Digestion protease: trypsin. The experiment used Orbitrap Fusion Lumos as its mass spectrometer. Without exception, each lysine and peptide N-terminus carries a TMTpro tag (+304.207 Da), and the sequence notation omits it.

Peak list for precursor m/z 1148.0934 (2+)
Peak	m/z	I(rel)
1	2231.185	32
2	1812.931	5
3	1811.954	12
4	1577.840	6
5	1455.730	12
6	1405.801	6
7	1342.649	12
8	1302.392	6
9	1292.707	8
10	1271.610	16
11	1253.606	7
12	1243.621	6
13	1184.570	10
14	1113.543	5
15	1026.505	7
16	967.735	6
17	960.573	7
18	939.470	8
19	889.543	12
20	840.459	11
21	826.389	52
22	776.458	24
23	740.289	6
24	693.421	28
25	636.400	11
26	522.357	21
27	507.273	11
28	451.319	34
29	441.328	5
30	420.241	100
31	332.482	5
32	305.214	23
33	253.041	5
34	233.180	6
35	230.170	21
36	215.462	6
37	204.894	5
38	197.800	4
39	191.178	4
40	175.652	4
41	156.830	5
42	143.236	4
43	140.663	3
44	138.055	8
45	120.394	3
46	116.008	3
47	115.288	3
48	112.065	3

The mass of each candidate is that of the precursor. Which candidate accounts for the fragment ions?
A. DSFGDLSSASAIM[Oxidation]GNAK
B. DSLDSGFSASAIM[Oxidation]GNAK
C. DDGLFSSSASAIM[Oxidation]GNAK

A. The b and y ion matches total 15 for A, 13 for B and 13 for C.

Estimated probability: 99%
Peak annotations: y1+ 451.319 | y2+ 522.357 | y3+ 636.400 | y4+ 693.421 | y5+ 840.459 | b1+ 420.241 | b2+ 507.273 | b5+ 826.389 | b6+ 939.470 | b7+ 1026.505 | b8+ 1113.543 | b9+ 1184.570 | b10+ 1271.610 | b11+ 1342.649 | b12+ 1455.730 | y5-CH4SO+ 776.458 | y6-CH4SO+ 889.543 | y7-CH4SO+ 960.573 | y11-CH4SO+ 1292.707 | y12-CH4SO+ 1405.801 | y14-CH4SO+ 1577.840 | y16-CH4SO+ 1811.954 | b10-H2O+ 1253.606 | cleaved tag 305.214